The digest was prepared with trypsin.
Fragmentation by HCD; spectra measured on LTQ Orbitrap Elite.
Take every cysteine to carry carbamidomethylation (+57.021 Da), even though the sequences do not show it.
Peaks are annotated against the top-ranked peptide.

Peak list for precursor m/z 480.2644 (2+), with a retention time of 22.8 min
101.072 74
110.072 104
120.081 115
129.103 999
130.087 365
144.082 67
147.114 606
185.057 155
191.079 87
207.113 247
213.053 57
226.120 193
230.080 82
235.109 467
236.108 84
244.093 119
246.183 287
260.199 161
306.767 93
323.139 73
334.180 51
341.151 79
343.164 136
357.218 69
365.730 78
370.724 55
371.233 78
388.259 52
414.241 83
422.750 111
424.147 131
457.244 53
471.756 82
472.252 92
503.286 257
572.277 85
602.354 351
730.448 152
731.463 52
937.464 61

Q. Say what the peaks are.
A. y1 at 147.114, y2 at 260.199, y3 at 388.259, y4 at 503.286, y5 at 602.354, y6 at 730.448, y6²⁺ at 365.730, y7²⁺ at 422.750, b2 at 230.080, b4 at 457.244, b5 at 572.277, y1-H2O at 129.103, y1-NH3 at 130.087, y3-NH3 at 371.233, y6-NH3²⁺ at 357.218, y7-NH3²⁺ at 414.241, b2-NH3 at 213.053, b3-NH3 at 341.151, precursor-NH3²⁺ at 471.756, internal DQ at 244.093, internal VDQ at 343.164, immonium Q at 101.072

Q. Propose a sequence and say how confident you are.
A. DNKVDQLK
How sure: very strong, 99%

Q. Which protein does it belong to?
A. 37 kDa cell surface protein (CSP37, P53707), residues 156 to 163 (not unique: other genes encoding it, 1).

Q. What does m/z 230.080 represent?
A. m/z 230.080 is assigned as b2, that is, the first 2 residues (DN), charge 1+.